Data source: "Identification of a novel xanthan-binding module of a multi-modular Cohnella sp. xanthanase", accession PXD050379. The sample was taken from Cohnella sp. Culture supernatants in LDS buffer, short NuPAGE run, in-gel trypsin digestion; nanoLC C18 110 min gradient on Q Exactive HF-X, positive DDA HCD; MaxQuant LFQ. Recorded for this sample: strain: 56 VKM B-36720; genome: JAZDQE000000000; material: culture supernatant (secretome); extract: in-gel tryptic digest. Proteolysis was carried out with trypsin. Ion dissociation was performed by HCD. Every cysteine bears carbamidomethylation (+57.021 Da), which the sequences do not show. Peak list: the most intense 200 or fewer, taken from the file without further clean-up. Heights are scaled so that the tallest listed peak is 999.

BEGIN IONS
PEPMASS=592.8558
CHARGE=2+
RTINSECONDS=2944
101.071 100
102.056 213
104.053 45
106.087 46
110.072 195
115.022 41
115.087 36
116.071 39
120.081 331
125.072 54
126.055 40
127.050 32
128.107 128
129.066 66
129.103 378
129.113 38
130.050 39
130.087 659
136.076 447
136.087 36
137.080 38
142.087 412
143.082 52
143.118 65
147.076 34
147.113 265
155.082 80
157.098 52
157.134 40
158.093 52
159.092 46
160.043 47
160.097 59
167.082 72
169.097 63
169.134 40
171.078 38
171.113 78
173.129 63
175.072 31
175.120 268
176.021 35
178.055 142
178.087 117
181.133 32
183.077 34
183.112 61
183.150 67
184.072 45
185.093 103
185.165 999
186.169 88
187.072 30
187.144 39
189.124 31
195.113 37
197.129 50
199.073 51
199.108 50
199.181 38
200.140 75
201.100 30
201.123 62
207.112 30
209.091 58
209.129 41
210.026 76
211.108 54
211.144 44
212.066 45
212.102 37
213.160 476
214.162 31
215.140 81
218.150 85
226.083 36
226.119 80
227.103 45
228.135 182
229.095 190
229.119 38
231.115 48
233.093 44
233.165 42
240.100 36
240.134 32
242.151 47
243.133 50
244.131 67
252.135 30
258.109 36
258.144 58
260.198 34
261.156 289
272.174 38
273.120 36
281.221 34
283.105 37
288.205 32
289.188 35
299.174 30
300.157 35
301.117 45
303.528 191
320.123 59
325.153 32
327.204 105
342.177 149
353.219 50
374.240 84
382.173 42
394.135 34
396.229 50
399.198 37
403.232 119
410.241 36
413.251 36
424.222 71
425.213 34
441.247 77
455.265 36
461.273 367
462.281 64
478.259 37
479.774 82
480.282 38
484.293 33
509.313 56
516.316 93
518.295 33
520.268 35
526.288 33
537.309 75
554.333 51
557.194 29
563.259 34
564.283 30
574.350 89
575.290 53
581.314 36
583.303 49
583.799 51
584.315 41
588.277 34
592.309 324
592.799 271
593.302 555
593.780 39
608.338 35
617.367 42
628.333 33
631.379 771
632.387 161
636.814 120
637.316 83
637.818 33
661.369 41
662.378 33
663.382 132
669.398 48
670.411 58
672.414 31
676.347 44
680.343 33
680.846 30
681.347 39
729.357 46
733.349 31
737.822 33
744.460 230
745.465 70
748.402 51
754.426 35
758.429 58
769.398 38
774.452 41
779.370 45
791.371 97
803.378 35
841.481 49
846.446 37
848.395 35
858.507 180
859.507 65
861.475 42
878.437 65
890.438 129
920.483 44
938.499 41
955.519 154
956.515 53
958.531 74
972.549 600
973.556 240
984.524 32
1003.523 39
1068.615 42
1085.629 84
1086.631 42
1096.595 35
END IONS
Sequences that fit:
1) VLNNLGISLNK [99%]
Calculated monoisotopic mass: 1183.6925 Da | Mass error: +3.9 ppm | Share of listed intensity explained: 43% | Bonds covered: 9 of 10 | Order taken from the database: G6-I7
Identified fragments: 129.103 -> y1-H2O, 130.087 -> y1-NH3, 143.118 -> int. LG-CO, 147.113 -> y1, 171.113 -> int. LG, 173.129 -> int. IS-CO, 183.112 -> int. IS-H2O, 185.165 -> a2, 186.169 -> a2+i, 200.140 -> int. LN-CO, 201.100 -> int. NN-CO, 201.123 -> int. IS, 213.160 -> b2, 214.162 -> b2+i, 228.135 -> int. LN, 229.095 -> int. NN, 240.134 -> int. GIS-H2O, 244.131 -> y2-NH3, 258.144 -> int. GIS, 261.156 -> y2, 327.204 -> b3, 342.177 -> int. LNN, 374.240 -> y3, 399.198 -> int. NNLG, 413.251 -> a4, 424.222 -> b4-NH3, 441.247 -> b4, 455.265 -> int. LNNL, 461.273 -> y4, 537.309 -> b5-NH3, 554.333 -> b5, 631.379 -> y6, 632.387 -> y6+i, 744.460 -> y7, 745.465 -> y7+i, 841.481 -> y8-NH3, 858.507 -> y8, 859.507 -> y8+i, 955.519 -> y9-NH3, 956.515 -> y9-NH3+i, 972.549 -> y9, 973.556 -> y9+i, 1068.615 -> y10-NH3, 1085.629 -> y10, 1086.631 -> y10+i